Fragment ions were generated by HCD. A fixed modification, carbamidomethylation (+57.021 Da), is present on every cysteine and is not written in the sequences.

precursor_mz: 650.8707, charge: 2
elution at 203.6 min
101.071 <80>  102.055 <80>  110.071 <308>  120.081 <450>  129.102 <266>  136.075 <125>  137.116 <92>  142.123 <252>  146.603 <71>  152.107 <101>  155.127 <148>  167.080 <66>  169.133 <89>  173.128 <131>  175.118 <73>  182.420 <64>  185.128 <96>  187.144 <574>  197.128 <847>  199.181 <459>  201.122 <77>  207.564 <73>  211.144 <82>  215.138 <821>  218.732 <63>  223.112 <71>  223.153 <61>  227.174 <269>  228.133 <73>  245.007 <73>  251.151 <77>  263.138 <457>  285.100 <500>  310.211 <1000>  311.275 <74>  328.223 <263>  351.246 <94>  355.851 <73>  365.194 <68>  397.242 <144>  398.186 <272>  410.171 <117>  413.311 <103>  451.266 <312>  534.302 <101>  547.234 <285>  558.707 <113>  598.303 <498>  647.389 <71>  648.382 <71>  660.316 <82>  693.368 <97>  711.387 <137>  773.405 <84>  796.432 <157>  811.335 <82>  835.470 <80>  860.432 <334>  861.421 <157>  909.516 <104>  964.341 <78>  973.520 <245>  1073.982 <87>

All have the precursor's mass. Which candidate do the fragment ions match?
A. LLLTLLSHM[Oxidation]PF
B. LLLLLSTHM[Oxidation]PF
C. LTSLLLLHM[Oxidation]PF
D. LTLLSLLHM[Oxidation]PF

LTLLSLLHM[Oxidation]PF, choice D.

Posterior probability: 0.99
Interpreted peaks:
  110.071 immonium H
  120.081 immonium F
  173.128 internal-LS-28
  187.144 a2
  197.128 b2-18
  199.181 internal-LL-28
  201.122 internal-LS
  215.138 b2
  223.153 internal-LH-28
  227.174 internal-LL
  251.151 internal-LH
  263.138 y2
  285.100 internal-HM[Oxidation]
  310.211 b3-18
  328.223 b3
  398.186 internal-LHM[Oxidation]
  410.171 y3
  451.266 internal-SLLH
  547.234 y4
  660.316 y5
  773.405 y6
  796.432 y7-64
  860.432 y7
  909.516 y8-64
  973.520 y8